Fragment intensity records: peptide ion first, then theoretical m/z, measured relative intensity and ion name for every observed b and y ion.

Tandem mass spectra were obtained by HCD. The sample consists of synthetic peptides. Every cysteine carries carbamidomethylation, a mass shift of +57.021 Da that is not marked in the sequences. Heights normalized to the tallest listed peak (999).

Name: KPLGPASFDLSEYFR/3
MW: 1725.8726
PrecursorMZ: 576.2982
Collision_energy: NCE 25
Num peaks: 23
175.1190 84 y1
243.1290 28 y3²⁺
322.1874 88 y2
339.2391 49 b3
351.1663 71 y5²⁺
396.2605 26 b4
407.7083 74 y6²⁺
457.2425 281 b9²⁺
485.2507 431 y3
513.7845 178 b10²⁺
557.3006 161 b11²⁺
564.3504 109 b6
614.2933 684 y4
621.8219 23 b12²⁺
651.3824 183 b7
701.3253 999 y5
751.3698 21 y13²⁺
798.4509 81 b8
814.4094 201 y6
913.4778 460 b9
929.4363 153 y7
1026.5619 143 b10
1113.5939 44 b11

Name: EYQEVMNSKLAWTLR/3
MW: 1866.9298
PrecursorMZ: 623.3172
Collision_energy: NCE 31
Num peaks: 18
175.1190 134 y1
293.1132 46 b2
389.2507 182 y3
421.1718 40 b3
444.2767 59 y7²⁺
487.7927 160 y8²⁺
544.8142 354 y9²⁺
575.3300 423 y4
610.3344 999 y10²⁺
646.3671 543 y5
659.8687 693 y11²⁺
724.3900 772 y12²⁺
759.4512 601 y6
788.4193 342 y13²⁺
887.5461 166 y7
974.5782 183 y8
1088.6211 177 y9
1219.6616 103 y10

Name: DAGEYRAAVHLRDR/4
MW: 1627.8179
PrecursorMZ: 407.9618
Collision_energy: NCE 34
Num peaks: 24
175.1190 220 y1
187.0713 117 b2
223.6271 5 y3²⁺
232.8015 2 y5³⁺
244.0928 7 b3
265.8243 2 y6³⁺
280.1692 22 y4²⁺
289.5034 1 y7³⁺
290.1459 22 y2
348.6986 43 y5²⁺
365.2161 46 y9³⁺
373.1354 1 b4
395.2000 12 b11³⁺
398.2328 38 y6²⁺
419.5705 476 y10³⁺
433.7514 47 y7²⁺
446.2470 5 y3
462.5847 90 y11³⁺
469.2700 113 y8²⁺
481.5919 999 y12³⁺
505.2709 149 y13³⁺
559.3311 8 y4
670.3469 11 b12²⁺
696.3900 3 y5

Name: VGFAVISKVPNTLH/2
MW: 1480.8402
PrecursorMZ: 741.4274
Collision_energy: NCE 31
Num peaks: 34
156.0768 999 y1
157.0972 24 b2
269.1608 130 y2
304.1656 344 b3
370.2085 61 y3
375.2027 842 b4
404.7374 6 y7²⁺
448.2534 24 y8²⁺
474.2711 390 b5
484.2514 33 y4
504.7955 60 y9²⁺
554.3297 99 y10²⁺
581.3042 938 y5
587.3552 129 b6
589.8482 124 y11²⁺
607.3506 20 b12²⁺
663.3824 84 y12²⁺
663.8926 57 b13²⁺
674.3872 33 b7
680.3726 234 y6
691.8932 92 y13²⁺
802.4822 92 b8
808.4676 147 y7
895.4996 525 y8
901.5505 255 b9
998.6033 8 b10
1008.5837 504 y9
1107.6521 158 y10
1112.6462 13 b11
1178.6892 58 y11
1213.6940 27 b12
1325.7576 8 y12
1326.7780 91 b13
1382.7791 5 y13

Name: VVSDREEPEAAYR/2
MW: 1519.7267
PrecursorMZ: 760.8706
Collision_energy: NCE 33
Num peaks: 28
175.1190 559 y1
199.1441 234 b2
286.1761 26 b3
338.1823 77 y2
353.6796 10 y6²⁺
401.2031 14 b4
409.2194 59 y3
456.7247 13 b8²⁺
480.2565 495 y4
521.2460 43 b9²⁺
556.7646 73 b10²⁺
557.3042 116 b5
560.7727 999 y9²⁺
592.2831 43 b11²⁺
609.2991 27 y5
618.2862 59 y10²⁺
661.8022 61 y11²⁺
686.3468 85 b6
706.3519 786 y6
711.3364 37 y12²⁺
815.3893 451 b7
835.3945 176 y7
912.4421 13 b8
964.4371 183 y8
1041.4847 268 b9
1112.5219 105 b10
1183.5590 174 b11
1346.6223 118 b12

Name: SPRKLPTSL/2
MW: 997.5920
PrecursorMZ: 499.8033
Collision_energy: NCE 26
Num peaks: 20
132.1019 72 y1
185.0921 12 b2
219.1339 360 y2
291.6897 21 b5²⁺
320.1816 43 y3
340.2161 170 b6²⁺
341.1932 46 b3
390.7400 999 b7²⁺
407.7609 27 y7²⁺
417.2344 733 y4
434.2560 922 b8²⁺
456.2873 76 y8²⁺
469.2881 168 b4
530.3184 60 y5
582.3722 945 b5
658.4134 26 y6
679.4250 45 b6
780.4727 238 b7
814.5145 21 y7
867.5047 48 b8

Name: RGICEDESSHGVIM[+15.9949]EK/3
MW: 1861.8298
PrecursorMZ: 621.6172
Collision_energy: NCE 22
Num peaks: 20
147.1128 74 y1
276.1554 32 y2
415.2155 174 y7²⁺
423.1908 60 y3
458.7315 95 y8²⁺
502.2475 242 y9²⁺
536.2748 89 y4
566.7688 597 y10²⁺
586.2435 529 b10²⁺
614.7542 178 b11²⁺
616.2872 999 b5
624.2823 92 y11²⁺
635.3433 44 y5
664.2884 257 b12²⁺
692.3647 389 y6
720.8304 107 b13²⁺
731.3141 428 b6
858.8694 178 b15²⁺
860.3567 122 b7
1034.4208 144 b9

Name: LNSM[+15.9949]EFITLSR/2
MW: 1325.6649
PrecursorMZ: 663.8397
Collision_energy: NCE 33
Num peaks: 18
175.1190 181 y1
228.1343 466 b2
262.1510 346 y2
315.1663 141 b3
375.2350 256 y3
462.2017 50 b4
476.2827 999 y4
506.7602 52 y8²⁺
550.2762 85 y9²⁺
589.3668 733 y5
591.2443 21 b5
607.2977 18 y10²⁺
736.4352 906 y6
738.3127 33 b6
865.4778 957 y7
1012.5132 193 y8
1099.5452 428 y9
1213.5881 82 y10

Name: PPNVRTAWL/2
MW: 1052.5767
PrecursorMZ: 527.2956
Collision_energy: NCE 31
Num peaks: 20
132.1019 131 y1
195.1128 50 b2
282.6663 8 b5²⁺
309.1557 36 b3
318.1812 96 y2
333.1901 17 b6²⁺
368.7086 69 b7²⁺
389.2183 3 y3
408.2242 11 b4
461.7483 168 b8²⁺
478.7693 764 y8²⁺
490.2660 3 y4
564.3253 16 b5
646.3671 60 y5
665.3729 11 b6
736.4100 77 b7
745.4355 95 y6
859.4785 294 y7
922.4894 41 b8
956.5312 999 y8

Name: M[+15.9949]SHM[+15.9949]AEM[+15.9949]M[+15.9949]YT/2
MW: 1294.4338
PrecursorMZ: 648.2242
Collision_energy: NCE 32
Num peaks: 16
120.0655 30 y1
235.0747 22 b2
283.1288 84 y2
360.1280 111 b6²⁺
372.1336 56 b3
430.1642 25 y3
433.6457 999 b7²⁺
507.1634 149 b8²⁺
519.1690 66 b4
574.7065 16 y9²⁺
577.1996 12 y4
588.6951 6 b9²⁺
590.2061 87 b5
719.2487 217 b6
866.2841 278 b7
1013.3195 129 b8

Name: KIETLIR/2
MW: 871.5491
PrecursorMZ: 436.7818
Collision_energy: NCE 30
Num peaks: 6
175.1190 124 y1
288.2030 59 y2
401.2871 173 y3
472.2766 25 b4
502.3347 999 y4
698.4447 15 b6